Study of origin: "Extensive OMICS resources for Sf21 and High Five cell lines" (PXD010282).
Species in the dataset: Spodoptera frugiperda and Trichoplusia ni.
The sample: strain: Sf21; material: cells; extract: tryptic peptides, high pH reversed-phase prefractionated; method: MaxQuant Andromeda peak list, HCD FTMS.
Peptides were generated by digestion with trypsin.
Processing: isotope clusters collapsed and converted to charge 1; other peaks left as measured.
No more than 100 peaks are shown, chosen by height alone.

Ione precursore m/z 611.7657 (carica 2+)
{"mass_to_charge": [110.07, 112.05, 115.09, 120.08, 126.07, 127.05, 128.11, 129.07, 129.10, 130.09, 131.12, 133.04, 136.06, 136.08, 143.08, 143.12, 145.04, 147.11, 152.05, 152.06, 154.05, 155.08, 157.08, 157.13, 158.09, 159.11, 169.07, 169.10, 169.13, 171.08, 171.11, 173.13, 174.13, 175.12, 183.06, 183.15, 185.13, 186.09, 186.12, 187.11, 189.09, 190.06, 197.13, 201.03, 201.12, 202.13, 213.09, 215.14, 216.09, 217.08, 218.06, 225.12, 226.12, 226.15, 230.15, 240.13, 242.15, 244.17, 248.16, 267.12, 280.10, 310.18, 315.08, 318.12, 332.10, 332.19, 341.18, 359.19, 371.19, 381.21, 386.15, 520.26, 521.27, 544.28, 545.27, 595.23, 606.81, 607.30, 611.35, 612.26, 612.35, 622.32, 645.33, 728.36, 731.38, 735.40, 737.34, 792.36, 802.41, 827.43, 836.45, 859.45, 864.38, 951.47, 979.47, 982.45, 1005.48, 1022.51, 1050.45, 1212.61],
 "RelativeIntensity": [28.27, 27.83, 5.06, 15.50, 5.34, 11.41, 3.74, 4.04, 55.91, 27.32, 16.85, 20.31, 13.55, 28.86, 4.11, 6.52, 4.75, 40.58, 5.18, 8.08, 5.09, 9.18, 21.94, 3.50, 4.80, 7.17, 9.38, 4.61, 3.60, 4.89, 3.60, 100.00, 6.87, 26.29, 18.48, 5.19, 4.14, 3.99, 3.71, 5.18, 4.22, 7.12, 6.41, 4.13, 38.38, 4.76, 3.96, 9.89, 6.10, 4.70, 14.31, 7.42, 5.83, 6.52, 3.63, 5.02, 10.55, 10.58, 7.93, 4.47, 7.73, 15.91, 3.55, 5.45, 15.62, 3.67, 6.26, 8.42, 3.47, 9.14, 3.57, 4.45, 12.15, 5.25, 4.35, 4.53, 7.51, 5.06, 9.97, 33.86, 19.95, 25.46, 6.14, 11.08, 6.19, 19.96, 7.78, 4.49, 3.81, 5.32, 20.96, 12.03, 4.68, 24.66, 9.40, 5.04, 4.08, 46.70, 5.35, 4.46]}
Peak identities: 147.11 y1 +K; 310.18 y2 +Y; 381.21 y3 +A; 544.28 y4 +Y; 645.33 y5 +T; 792.36 y6 +M[Oxidation]; 1005.48 y8 +NV; 218.06 b2 +C[Carbamidomethyl]G; 332.10 b3 +N; 129.10 y1-H2O; 130.09 y1-NH3; 728.36 y6-CH4SO; 827.43 y7-CH4SO; 315.08 b3-NH3; 133.04 a1; 190.06 a2; 136.08 imm. Y
Ranking: {"C[Carbamidomethyl]GNVM[Oxidation]TYAYK": "99%"}
Elemental formula: C52H79N13O17S2 | Monoisotopic mass: 1221.5158 Da | Matched intensity: 24% | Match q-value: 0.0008